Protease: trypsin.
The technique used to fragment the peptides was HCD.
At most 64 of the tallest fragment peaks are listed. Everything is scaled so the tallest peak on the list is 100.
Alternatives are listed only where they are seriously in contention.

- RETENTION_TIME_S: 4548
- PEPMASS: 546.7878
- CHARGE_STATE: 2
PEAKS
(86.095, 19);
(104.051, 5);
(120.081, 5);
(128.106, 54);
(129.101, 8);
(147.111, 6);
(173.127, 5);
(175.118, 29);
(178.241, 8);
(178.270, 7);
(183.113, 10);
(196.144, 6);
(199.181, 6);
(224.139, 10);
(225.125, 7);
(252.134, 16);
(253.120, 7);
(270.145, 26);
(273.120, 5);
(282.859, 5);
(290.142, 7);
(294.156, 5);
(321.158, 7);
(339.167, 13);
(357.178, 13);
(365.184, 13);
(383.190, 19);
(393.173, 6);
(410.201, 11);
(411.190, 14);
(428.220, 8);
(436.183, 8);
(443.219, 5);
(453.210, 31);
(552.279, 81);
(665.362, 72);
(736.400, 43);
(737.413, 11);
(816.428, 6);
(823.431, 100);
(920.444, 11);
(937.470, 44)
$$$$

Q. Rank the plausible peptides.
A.
1. (ac)-LNSAIVYDR 85%

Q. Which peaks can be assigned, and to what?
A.
ion	m/z
y7	823.431
y4	552.279
y5	665.362
a1	128.106
y8	937.470
y6	736.400
y3	453.210
y1	175.118
b2	270.145
imm. L/I	86.095
b2-18	252.134
b4-17	411.190
b3	357.178
b3-18	339.167
b4-18	410.201
y8-17	920.444
b4	428.220
y3-17	436.183
y2	290.142
b2-17	253.120
y2-17	273.120

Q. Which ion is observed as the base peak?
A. You are looking at y7 at m/z 823.431, which corresponds to the last 7 residues (SAIVYDR), charge 1+.